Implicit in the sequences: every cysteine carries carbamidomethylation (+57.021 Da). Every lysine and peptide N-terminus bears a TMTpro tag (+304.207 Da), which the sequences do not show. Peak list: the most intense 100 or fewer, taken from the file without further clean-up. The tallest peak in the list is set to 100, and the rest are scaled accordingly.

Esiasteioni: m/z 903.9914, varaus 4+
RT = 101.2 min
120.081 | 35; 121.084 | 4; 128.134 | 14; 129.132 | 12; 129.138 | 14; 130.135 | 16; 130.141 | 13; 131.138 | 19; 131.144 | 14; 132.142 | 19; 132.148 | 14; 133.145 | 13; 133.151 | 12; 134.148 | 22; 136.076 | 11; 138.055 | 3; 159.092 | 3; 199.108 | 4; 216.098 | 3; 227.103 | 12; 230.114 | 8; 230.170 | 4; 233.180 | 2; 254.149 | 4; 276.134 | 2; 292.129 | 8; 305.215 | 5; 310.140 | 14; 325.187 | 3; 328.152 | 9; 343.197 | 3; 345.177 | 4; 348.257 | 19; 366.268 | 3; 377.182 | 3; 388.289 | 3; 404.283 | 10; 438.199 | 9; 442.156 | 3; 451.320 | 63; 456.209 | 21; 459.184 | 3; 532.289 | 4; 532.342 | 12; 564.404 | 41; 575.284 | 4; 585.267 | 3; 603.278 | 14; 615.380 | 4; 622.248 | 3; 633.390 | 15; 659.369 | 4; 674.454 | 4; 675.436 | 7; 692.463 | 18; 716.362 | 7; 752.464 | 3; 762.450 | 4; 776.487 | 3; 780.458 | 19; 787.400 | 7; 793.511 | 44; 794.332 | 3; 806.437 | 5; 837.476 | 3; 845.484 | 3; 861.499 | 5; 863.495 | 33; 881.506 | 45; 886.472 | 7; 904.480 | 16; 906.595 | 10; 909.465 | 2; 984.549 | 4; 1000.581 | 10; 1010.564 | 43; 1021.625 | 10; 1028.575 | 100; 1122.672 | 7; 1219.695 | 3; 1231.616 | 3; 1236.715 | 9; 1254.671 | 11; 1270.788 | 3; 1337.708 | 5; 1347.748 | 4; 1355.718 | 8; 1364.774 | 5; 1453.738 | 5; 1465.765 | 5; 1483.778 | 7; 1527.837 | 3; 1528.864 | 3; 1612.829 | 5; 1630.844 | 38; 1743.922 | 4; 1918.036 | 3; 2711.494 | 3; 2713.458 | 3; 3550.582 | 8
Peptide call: VQTFTFPETQFIAVTAYQNTDITQLK (99%)
Modified residues: only the fixed ones
Elemental formula: C154[13C]14H260N34[15N]4O49
Calculated monoisotopic mass: 3611.9372 Da
Explained intensity: 86%
Species: Rattus norvegicus
Peak assignments: 451.320 (y1+ +K), 564.404 (y2+ +L), 692.463 (y3+ +Q), 793.511 (y4+ +T), 906.595 (y5+ +I), 1021.625 (y6+ +D), 1122.672 (y7+ +T), 1236.715 (y8+ +N), 1364.774 (y9+ +Q), 1527.837 (y10+ +Y), 404.283 (b1+ +V), 532.342 (b2+ +Q), 633.390 (b3+ +T), 780.458 (b4+ +F), 881.506 (b5+ +T), 1028.575 (b6+ +F), 1254.671 (b8+ +PE), 1355.718 (b9+ +T), 1483.778 (b10+ +Q), 1630.844 (b11+ +F), 1743.922 (b12+ +I), 674.454 (y3-H2O+), 675.436 (y3-NH3+), 776.487 (y4-NH3+), 1219.695 (y8-NH3+), 1347.748 (y9-NH3+), 615.380 (b3-H2O+), 762.450 (b4-H2O+), 863.495 (b5-H2O+), 1010.564 (b6-H2O+), 1337.708 (b9-H2O+), 1465.765 (b10-H2O+), 1612.829 (b11-H2O+), 752.464 (a4+), 1000.581 (a6+), 199.108 (internal PE-CO), 216.098 (internal NT), 227.103 (internal PE), 230.114 (internal QT), 276.134 (internal QF), 292.129 (internal YQ), 310.140 (internal PET-H2O), 325.187 (internal ITQ-H2O), 328.152 (internal PET), 343.197 (internal ITQ), 377.182 (internal QTF), 456.209 (internal PETQ), 459.184 (internal QNTD), 603.278 (internal PETQF), 716.362 (internal PETQFI), 120.081 (immonium F), 136.076 (immonium Y), 305.215 (intact tag), 128.134 (tag reporter), 129.132 (tag reporter), 129.138 (tag reporter), 130.135 (tag reporter), 130.141 (tag reporter), 131.138 (tag reporter), 131.144 (tag reporter), 132.142 (tag reporter), 132.148 (tag reporter), 133.145 (tag reporter), 133.151 (tag reporter), 134.148 (tag reporter), 121.084 (immonium F 13C)

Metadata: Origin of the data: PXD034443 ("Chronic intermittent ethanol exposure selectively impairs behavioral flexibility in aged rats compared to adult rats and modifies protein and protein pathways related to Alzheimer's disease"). Source organism: Rattus norvegicus. Sample details: material: hippocampus; time: aged (70 weeks old at start); tmt mix: ethanol gavage and water gavage rats; fraction: 11. The proteins were cleaved with trypsin. Data acquired on Q Exactive HF.